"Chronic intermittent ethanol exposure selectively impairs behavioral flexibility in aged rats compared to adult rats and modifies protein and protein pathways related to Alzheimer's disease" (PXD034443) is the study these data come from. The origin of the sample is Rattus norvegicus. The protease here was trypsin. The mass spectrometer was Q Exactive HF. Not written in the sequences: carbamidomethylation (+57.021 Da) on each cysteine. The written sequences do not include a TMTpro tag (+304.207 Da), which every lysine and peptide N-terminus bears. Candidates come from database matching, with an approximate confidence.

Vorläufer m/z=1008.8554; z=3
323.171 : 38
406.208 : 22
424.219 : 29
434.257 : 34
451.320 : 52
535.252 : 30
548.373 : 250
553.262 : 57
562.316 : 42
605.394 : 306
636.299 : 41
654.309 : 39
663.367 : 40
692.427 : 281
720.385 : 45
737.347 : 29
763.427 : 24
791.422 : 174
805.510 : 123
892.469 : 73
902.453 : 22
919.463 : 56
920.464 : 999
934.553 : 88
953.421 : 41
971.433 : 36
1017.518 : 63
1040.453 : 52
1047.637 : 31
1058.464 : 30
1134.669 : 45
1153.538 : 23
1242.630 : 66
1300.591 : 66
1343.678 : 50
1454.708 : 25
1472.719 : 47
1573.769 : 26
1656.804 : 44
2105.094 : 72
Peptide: EGATGAEPPQTETTSESLELSGPK (0.99)
Modifications: only the fixed ones | Calculated monoisotopic mass: 3023.5432 Da | Precursor error: +0.4 ppm | Cleavages seen: 19 of 23 | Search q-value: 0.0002 | Order not fixed by the main ion series: G2-A3, P9-Q10, T14-E16
Ions assigned: 451.32 = y1, 548.37 = y2, 605.39 = y3, 692.43 = y4, 805.51 = y5, 934.55 = y6, 1047.64 = y7, 1134.67 = y8, 2105.09 = y17, 434.26 = b1, 562.32 = b3, 663.37 = b4, 720.39 = b5, 791.42 = b6, 920.46 = b7, 1017.52 = b8, 1242.63 = b10, 1343.68 = b11, 1472.72 = b12, 1573.77 = b13, 902.45 = b7-H2O, 1454.71 = b12-H2O, 1656.80 = b14-H2O, 763.43 = a6, 892.47 = a7, 323.17 = int PPQ, 424.22 = int PPQT, 553.26 = int PPQTE, 654.31 = int PPQTET